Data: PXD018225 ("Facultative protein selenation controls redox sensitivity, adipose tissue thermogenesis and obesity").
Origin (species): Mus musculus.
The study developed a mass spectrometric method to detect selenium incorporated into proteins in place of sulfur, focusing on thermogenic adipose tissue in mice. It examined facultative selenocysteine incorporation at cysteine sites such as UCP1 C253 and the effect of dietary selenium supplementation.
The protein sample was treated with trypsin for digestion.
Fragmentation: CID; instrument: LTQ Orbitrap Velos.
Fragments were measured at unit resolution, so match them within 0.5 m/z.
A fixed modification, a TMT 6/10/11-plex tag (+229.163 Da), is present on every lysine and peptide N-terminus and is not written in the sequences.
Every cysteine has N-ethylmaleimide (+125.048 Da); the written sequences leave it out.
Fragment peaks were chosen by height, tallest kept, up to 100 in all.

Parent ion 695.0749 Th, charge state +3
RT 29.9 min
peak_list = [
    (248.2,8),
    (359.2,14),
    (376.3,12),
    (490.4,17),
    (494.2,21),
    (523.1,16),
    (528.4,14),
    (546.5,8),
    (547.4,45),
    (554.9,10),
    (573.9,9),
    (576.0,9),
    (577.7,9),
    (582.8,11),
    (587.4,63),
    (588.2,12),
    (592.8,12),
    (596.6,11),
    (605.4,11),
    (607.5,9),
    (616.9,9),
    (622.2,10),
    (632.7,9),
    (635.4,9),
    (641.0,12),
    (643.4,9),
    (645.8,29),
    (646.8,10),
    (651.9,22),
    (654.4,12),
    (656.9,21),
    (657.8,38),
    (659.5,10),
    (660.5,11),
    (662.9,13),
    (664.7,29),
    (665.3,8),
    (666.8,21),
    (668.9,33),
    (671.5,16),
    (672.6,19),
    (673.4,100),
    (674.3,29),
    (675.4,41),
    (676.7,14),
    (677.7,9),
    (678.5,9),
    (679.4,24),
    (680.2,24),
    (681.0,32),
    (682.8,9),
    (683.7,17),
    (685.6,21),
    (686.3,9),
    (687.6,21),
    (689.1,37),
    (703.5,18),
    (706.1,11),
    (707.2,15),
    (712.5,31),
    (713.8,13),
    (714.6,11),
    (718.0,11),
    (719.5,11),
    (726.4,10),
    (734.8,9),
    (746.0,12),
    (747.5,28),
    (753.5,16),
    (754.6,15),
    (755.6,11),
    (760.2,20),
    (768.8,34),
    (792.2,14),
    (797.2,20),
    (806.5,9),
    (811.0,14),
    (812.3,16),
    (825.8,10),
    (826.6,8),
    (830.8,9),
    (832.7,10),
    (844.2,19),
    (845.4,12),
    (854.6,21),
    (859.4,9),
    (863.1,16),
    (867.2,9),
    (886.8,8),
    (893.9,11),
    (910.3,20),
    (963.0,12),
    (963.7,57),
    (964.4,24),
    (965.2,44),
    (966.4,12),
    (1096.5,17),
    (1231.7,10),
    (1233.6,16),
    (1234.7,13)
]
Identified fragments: [(587.4, "b7++"), (547.4, "y3"), (689.1, "parent-H2O+++"), (768.8, "b10++"), (668.9, "b8++"), (712.5, "b9++"), (747.5, "y5"), (1096.5, "y8"), (490.4, "y2"), (523.1, "b6++"), (863.1, "y12++"), (376.3, "y1"), (605.4, "y9++"), (660.5, "y4")]
Candidate peptides:
1. EKGTLGEYSLGNK: 99%
Modified residues: only the fixed ones; Calculated monoisotopic mass: 2082.1930 Da; Mass error: +4.8 ppm; Share of listed intensity explained: 21%; Bonds covered: 10 of 12; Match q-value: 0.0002; Species: Mus musculus; Residues whose order the peaks leave open: K2-T4